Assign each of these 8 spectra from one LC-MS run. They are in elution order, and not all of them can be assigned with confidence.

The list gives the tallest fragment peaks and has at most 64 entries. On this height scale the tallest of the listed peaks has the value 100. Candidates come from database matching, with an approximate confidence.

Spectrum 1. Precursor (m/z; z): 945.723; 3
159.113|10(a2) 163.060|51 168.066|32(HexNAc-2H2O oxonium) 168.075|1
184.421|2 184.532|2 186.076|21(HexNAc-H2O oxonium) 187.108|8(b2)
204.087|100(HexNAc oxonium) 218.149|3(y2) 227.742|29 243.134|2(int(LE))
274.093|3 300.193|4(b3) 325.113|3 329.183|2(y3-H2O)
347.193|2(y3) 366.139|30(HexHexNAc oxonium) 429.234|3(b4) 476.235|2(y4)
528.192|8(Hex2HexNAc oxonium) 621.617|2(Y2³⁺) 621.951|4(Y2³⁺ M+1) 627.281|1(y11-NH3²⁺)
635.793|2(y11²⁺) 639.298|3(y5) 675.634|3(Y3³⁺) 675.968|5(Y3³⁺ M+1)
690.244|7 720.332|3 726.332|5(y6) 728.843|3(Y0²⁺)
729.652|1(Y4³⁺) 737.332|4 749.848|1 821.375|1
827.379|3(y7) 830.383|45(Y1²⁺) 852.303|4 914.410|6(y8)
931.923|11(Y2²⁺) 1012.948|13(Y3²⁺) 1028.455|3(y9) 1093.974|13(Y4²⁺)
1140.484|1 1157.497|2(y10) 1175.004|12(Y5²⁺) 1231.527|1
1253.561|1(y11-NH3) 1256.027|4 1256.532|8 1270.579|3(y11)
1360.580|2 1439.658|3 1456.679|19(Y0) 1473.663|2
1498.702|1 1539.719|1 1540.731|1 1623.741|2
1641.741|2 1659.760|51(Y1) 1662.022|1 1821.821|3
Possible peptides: {"SVLEN[Glycan:HexNAc2Hex6]STSYEEAK": "90%"}
PTMs: an N-glycan of composition HexNAc2Hex6 on N5 | Monoisotopic mass: 2834.1486 Da | Explained intensity: 75% | Residues whose order the peaks leave open: S1-V2, A12-K13

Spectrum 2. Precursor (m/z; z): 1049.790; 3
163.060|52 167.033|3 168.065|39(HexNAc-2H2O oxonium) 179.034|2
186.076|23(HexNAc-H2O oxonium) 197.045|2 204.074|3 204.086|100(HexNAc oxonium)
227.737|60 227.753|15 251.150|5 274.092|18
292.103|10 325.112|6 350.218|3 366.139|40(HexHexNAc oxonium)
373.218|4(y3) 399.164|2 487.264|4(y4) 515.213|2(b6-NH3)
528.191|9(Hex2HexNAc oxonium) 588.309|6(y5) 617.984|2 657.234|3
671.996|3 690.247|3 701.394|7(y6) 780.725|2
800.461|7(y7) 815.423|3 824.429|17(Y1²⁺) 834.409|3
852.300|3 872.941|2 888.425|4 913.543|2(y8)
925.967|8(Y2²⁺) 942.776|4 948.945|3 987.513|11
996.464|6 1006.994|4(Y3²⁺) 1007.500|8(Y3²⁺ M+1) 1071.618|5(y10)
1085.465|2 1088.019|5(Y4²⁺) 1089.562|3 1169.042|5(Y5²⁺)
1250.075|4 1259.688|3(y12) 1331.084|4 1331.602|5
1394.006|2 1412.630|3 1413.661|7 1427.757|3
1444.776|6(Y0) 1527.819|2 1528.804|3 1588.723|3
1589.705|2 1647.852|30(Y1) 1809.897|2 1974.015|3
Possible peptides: {"ANSTGTLVITNPTR with an N-glycan of about 1703 Da, composition not settled": "90%"}

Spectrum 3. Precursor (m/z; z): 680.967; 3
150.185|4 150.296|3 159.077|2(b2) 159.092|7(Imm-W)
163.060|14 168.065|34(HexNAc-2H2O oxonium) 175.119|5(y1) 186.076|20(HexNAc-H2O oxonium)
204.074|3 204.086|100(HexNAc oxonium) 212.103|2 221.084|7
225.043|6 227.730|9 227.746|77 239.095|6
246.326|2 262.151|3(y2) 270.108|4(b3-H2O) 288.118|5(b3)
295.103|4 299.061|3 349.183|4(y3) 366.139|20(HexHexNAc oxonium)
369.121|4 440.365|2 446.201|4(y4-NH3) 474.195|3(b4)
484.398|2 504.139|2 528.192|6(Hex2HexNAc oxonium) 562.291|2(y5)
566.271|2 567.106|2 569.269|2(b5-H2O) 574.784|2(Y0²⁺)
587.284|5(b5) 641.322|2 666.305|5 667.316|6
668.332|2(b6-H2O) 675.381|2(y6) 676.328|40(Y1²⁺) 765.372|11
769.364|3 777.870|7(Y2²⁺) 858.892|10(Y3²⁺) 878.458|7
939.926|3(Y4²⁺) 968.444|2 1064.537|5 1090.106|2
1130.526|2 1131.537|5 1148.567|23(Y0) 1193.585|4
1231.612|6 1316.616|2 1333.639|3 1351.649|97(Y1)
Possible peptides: {"GTEWLVN[Glycan:HexNAc2Hex3]SSR": "90%"}
PTMs: an N-glycan of composition HexNAc2Hex3 on N7 | Monoisotopic mass: 2039.8794 Da | Explained intensity: 65% | Residues whose order the peaks leave open: G1-T2, V6-N7

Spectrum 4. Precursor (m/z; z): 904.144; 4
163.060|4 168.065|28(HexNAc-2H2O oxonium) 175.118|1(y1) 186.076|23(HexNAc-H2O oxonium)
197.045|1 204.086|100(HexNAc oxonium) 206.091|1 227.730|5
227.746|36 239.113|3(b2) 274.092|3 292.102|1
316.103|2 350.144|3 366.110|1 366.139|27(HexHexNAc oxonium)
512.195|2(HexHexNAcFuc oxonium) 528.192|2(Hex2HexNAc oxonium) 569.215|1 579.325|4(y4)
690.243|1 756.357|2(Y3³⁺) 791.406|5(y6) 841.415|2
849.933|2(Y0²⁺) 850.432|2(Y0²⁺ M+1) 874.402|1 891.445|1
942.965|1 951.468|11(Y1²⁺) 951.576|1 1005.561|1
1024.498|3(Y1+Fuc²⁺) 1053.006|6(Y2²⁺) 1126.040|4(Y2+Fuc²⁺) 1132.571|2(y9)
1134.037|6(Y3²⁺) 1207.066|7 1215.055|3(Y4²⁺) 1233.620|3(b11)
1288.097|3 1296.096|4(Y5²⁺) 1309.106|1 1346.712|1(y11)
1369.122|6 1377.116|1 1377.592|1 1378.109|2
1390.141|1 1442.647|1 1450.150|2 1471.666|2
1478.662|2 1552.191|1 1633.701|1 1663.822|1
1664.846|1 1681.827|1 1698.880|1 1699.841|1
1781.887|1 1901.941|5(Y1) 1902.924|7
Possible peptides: {"THNLTNLNPDLQYR carrying about 1915 Da of N-glycan of unsettled composition": "90%"}

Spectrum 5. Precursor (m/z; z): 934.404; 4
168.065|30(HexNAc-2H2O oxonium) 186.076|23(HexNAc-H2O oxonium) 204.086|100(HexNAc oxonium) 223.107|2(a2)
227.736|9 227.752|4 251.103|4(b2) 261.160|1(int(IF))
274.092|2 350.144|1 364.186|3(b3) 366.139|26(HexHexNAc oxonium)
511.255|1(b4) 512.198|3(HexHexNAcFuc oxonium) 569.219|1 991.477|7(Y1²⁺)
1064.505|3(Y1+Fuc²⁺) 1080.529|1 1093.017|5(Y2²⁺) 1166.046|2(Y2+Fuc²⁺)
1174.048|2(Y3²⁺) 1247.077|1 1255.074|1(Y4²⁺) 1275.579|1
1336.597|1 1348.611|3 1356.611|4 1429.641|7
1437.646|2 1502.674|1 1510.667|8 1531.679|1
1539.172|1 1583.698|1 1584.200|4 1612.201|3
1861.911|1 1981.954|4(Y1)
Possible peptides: {"SYIFIYDGNKNSTTR plus an N-glycan near 1956 Da; its composition is open": "90%"}

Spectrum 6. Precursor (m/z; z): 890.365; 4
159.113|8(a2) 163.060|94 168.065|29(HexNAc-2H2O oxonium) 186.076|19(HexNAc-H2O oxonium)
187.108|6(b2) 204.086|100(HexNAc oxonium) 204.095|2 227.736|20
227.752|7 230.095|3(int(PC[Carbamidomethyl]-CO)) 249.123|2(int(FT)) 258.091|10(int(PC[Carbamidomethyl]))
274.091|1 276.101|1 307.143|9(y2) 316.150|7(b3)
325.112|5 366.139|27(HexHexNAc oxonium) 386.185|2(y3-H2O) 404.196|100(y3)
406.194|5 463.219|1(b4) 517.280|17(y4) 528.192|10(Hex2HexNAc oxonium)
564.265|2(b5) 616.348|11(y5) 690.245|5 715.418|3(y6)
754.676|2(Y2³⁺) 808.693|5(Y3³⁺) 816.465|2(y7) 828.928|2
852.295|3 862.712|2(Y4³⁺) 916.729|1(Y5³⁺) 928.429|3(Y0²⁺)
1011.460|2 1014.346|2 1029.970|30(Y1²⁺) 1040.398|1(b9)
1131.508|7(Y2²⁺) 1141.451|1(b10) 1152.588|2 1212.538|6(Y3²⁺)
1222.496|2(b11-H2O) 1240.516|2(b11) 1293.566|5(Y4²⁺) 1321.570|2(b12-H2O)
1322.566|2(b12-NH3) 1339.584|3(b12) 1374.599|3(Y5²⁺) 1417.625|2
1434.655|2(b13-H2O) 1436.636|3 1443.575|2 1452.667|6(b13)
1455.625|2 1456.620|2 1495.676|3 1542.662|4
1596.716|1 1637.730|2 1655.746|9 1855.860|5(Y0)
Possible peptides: {"SVEFTSC[Carbamidomethyl]N[Glycan:HexNAc2Hex8]DTVVIPC[Carbamidomethyl]K": "90%"}
PTMs: carbamidomethylation on C7, an N-glycan of composition HexNAc2Hex8 on N8 and carbamidomethylation on C15 | Monoisotopic mass: 3557.4305 Da | Explained intensity: 72% | Residues whose order the peaks leave open: S1-V2, S6-D9, C15-K16

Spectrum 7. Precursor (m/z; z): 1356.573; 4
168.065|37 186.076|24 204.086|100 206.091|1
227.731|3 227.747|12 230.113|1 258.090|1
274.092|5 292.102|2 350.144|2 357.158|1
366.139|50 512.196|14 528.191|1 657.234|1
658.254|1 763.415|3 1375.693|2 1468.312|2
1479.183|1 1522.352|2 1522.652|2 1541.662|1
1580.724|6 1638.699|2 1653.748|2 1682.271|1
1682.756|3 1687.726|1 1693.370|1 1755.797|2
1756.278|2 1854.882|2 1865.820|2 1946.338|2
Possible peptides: no reliable match

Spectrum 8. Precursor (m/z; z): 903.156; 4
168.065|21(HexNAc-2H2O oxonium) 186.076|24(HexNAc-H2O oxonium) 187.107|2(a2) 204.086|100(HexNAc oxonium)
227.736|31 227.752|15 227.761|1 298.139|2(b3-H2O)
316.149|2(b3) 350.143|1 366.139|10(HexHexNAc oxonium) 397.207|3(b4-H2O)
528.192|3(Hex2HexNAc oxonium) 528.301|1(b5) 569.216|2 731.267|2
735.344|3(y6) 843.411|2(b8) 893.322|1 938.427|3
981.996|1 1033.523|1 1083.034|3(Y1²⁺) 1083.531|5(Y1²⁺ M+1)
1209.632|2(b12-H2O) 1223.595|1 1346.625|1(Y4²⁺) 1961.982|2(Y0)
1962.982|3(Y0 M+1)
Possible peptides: {"DVTVIEGEVATISC[Carbamidomethyl]QVNK, glycosylated (about 1648 Da of glycan, composition uncertain)": "90%"}

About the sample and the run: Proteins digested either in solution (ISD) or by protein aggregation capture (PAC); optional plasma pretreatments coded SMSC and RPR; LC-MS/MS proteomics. The protein sample was treated with trypsin for digestion. Fragmentation by HCD.